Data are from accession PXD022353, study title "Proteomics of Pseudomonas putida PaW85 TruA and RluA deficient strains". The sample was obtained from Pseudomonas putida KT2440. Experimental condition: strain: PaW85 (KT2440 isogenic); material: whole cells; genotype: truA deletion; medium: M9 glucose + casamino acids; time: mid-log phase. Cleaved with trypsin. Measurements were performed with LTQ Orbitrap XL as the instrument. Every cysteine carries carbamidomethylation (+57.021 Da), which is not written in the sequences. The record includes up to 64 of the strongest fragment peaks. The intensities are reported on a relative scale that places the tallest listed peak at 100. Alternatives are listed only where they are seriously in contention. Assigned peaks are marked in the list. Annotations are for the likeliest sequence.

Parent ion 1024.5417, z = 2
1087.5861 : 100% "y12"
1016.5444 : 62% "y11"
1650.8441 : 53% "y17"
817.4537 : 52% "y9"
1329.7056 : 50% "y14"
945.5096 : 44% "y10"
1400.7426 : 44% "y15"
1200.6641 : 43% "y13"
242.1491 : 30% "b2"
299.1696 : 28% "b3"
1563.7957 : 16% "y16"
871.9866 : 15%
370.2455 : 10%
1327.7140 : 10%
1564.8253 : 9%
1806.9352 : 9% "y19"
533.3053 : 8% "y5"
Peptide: LQGVSYAEIAAQGGGIASTVR
P(correct): 99%
Share of listed intensity explained: 93% | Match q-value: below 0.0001 | Taxon: Pseudomonas putida | Precursor neutral mass: 2047.069 Da